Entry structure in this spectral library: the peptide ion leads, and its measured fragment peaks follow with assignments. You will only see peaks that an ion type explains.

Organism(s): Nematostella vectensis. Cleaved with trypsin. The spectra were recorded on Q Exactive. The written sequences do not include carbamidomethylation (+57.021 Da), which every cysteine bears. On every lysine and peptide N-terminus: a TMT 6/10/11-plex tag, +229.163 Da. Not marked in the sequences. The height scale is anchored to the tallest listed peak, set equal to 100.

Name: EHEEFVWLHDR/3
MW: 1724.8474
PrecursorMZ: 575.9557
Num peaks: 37
102.055 26 imm E
110.071 43 imm H
112.087 2 imm R-NH3
120.080 40 imm F
158.091 4 y1-NH3
159.091 33 imm W
175.118 43 y1
230.169 28 cleaved tag
241.081 2 int(EE-H2O)
251.149 5 int(LH)
253.092 7 int(HD)
259.092 4 int(EE)
290.144 8 y2
331.216 3 a1
354.677 3 y5-H2O++
359.211 14 b1
366.175 2 int(LHD)
368.675 5 b4-H2O++
410.176 10 y3-NH3
427.203 32 y3
468.275 22 a2
486.752 3 y7++
496.269 50 b2
523.262 3 y4-NH3
540.286 29 y4
597.316 13 a3
625.311 56 b3
709.338 14 y5-NH3
726.363 62 y5
754.353 100 b4
825.433 13 y6
873.426 22 a5
883.412 3 b5-H2O
901.421 44 b5
972.497 10 y7
1000.488 7 b6
1101.541 3 y8
Conf.: 99%

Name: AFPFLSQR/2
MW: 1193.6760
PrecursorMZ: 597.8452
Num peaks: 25
101.071 7 imm Q
112.087 6 imm R-NH3
120.080 20 imm F
158.092 11 y1-NH3
175.118 42 y1
230.169 100 cleaved tag
273.211 14 a1
286.150 4 y2-NH3
301.206 41 b1
358.210 5 int(PFL)
373.181 6 y3-NH3
420.279 10 a2
445.244 3 int(PFLS)
448.273 31 b2
588.833 4 precursor-H2O++
650.353 3 y5
664.397 6 a4
692.392 25 b4
730.382 4 y6-NH3
747.409 25 y6
777.480 8 a5
805.475 9 b5
874.496 3 b6-H2O
892.503 5 b6
894.479 14 y7
Conf.: 99%